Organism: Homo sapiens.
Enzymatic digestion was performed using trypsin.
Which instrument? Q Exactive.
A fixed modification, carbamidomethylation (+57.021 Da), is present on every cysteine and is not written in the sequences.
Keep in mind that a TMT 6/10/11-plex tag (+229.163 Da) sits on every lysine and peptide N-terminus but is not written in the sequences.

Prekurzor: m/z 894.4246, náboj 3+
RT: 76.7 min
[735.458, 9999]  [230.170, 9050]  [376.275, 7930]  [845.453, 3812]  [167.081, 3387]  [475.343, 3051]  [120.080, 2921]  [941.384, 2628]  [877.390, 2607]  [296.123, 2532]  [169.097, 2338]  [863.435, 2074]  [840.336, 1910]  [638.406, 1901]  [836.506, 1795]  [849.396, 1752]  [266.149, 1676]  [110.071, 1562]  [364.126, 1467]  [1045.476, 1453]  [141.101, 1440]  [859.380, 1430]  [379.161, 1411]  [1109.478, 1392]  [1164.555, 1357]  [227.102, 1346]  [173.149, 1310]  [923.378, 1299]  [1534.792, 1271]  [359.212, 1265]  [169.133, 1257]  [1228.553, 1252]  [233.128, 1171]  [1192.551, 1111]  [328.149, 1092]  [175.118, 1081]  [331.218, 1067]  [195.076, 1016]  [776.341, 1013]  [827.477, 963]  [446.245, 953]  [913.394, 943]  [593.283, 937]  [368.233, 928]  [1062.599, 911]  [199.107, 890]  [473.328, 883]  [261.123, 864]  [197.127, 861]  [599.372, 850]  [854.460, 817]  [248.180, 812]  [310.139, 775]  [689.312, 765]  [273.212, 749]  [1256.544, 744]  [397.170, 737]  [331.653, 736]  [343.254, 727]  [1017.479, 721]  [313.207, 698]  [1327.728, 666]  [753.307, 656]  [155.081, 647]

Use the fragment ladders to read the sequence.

Precursor at m/z 894.4246 and 3+, hence neutral mass 2680.252 Da.

y ions in order from the C-terminus, measured from water plus a proton (19.018):
y1 376.275: +357.257 = K(+229.16)
y2 475.343: +99.068 = V
y3 638.406: +163.063 = Y
y4 735.458: +97.052 = P
y5 836.506: +101.048 = T
y7 1062.599: +226.093 = tentatively E + P, order unknown
Last y ion to MH+: 1618.66 = an open gap

Take a proton (1.007) as the start and read the b series from the N-terminus:
b1 359.212: +358.205 = E with the terminal +229.16
b2 446.245: +87.033 = S
b3 593.283: +147.038 = M(+15.99)
b4 753.307: +160.024 = C(+57.02)
b5 840.336: +87.029 = S
b6 941.384: +101.048 = T
b8 1109.478: +168.094 = tentatively A + P, order unknown
b9 1256.544: +147.066 = F

Given the precursor mass, the b ion at 1256.544 and the y ion at 1062.599 break bonds that are 363.12 apart: an open gap

Result: ESM[Oxidation]CST<gap 168.094>F<gap 363.12><gap 226.093>TPYVK, incomplete where a mass is shown.

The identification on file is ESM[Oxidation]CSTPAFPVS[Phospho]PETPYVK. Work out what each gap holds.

168.094 = PA (calculated 168.090)
363.12 = PVS[Phospho] (calculated 363.120)
226.093 = PE (calculated 226.095)
Calculated mass 2680.257 Da; observed 2680.252 Da.

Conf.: fairly confident, 95%
Fragment ions: immonium F at 120.080, intact tag at 230.170, int(PET-H2O) at 310.139, int(PET) at 328.149, a1 at 331.218, b1 at 359.212, int(PVS[Phospho]) at 364.126, y4++ at 368.233, y1 at 376.275, b2 at 446.245, y2 at 475.343, b3 at 593.283, y3 at 638.406, b4-CH4SO at 689.312, y4 at 735.458, b4 at 753.307, b5-CH4SO at 776.341, y5 at 836.506, b5 at 840.336, b6-CH4SO at 877.390, a6 at 913.394, b6-H2O at 923.378, b6 at 941.384, b8-CH4SO at 1045.476, y7 at 1062.599, b8 at 1109.478, b9-CH4SO at 1192.551, a9 at 1228.553, b9 at 1256.544